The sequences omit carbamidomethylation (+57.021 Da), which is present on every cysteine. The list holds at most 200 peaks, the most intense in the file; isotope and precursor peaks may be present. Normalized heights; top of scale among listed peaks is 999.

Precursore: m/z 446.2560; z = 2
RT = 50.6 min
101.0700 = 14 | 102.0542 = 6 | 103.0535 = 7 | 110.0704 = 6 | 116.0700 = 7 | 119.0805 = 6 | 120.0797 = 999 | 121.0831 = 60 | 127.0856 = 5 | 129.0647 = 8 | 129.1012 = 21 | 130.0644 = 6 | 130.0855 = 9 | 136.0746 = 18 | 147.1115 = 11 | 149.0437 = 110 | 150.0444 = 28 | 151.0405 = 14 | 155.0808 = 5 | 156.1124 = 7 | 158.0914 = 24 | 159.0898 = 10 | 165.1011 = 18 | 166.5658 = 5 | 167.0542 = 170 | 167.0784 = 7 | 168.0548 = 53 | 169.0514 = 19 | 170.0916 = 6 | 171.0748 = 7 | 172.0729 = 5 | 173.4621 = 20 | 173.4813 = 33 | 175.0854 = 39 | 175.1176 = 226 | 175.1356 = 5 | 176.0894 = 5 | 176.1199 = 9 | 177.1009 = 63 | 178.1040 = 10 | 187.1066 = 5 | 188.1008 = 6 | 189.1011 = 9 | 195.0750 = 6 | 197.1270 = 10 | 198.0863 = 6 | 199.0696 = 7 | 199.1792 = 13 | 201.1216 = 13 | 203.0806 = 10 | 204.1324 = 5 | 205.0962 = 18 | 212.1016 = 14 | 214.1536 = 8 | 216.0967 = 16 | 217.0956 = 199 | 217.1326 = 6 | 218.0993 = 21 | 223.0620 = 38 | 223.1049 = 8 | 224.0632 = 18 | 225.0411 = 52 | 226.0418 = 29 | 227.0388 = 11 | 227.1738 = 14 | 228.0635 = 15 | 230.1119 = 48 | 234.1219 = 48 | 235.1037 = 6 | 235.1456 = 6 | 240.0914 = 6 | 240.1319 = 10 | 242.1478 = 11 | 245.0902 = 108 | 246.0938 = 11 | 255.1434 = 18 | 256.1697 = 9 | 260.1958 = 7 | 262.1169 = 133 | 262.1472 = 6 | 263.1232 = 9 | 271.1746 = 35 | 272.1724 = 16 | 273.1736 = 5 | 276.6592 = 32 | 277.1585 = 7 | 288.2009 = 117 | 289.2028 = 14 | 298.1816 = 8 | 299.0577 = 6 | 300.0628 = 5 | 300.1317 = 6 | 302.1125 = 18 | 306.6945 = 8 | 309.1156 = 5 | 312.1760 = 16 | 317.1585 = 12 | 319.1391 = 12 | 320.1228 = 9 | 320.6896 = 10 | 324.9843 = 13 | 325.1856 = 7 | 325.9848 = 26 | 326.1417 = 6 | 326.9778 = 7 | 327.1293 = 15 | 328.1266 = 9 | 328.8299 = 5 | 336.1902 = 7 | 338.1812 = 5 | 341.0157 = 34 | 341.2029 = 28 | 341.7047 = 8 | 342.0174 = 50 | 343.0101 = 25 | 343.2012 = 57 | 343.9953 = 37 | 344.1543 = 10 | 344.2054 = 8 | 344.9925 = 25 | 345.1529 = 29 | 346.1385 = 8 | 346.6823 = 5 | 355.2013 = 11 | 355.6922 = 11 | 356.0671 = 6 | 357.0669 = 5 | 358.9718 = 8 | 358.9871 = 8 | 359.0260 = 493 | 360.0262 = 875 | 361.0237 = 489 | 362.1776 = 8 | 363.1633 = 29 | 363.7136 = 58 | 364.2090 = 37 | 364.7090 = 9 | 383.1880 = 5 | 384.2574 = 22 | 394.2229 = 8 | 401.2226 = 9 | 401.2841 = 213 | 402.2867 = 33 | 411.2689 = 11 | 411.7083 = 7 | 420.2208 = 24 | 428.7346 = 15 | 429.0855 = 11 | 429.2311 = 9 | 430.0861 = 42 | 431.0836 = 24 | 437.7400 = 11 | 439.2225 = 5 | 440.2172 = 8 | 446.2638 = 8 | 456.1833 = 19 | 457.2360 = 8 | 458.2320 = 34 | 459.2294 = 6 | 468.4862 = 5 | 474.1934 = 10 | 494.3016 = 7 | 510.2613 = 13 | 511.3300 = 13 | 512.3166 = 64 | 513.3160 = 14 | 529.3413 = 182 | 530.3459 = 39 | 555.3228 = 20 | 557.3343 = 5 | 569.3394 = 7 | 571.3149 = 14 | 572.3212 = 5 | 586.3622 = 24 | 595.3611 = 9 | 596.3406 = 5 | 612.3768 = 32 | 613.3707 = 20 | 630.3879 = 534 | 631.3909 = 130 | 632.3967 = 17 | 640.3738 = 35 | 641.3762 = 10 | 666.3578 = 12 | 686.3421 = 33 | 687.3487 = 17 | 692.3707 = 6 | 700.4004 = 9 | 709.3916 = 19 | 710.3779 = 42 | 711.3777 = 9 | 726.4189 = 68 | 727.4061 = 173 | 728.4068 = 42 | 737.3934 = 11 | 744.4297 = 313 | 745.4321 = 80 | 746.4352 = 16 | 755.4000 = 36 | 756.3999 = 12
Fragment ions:
y1: 175.1176
y2: 288.2009
y3: 401.2841
y4: 529.3413
y5: 630.3879
y6: 744.4297
b2: 262.1169
b3: 363.1633
y1-17: 158.0914
y2-17: 271.1746
y3-17: 384.2574
y4-18: 511.3300
y4-17: 512.3166
y5-18: 612.3768
y5-18^2: 306.6945
y6-18: 726.4189
y6-17: 727.4061
y6-18^2: 363.7136
y6-17^2: 364.2090
b2-17: 245.0902
b3-18: 345.1529
b3-17: 346.1385
b4-17: 474.1934
a2: 234.1219
p-17^2: 437.7400
internal NT-28: 188.1008
internal NT-18: 198.0863
internal LL-28: 199.1792
internal TQ-18: 212.1016
internal QL-28: 214.1536
internal NT: 216.0967
internal LL: 227.1738
internal TQ: 230.1119
internal QL: 242.1478
internal NTQ-18: 326.1417
internal NTQ: 344.1543
internal NTQL: 457.2360
imm Q: 101.0700
imm F: 120.0797
imm F isotope: 121.0831
y1 isotope: 176.1199
b2-17 isotope: 246.0938
b2 isotope: 263.1232
y2 isotope: 289.2028
y6-17^2 isotope: 364.7090
y3 isotope: 402.2867
y4-17 isotope: 513.3160
y4 isotope: 530.3459
y5 isotope: 631.3909
y5 2nd isotope: 632.3967
y6-17 isotope: 728.4068
y6 isotope: 745.4321
y6 2nd isotope: 746.4352
Hits:
1) FNTQLLR (99%)
PTMs: none
Monoisotopic mass: 890.4974 Da
Precursor mass error: +0.1 ppm
Share of listed intensity explained: 49%
Species: Labeo rohita
Measured neutral mass: 890.497 Da
Order taken from the database: none

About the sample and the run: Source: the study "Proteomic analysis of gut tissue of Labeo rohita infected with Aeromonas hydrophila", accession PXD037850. The biological material was derived from Labeo rohita. Conditions of this sample: material: intestine tissue; treatment: vehicle (PBS injection); time: 48 hours post infection. Enzymatic digestion was performed using trypsin. How were the spectra acquired? On Orbitrap Fusion, using HCD.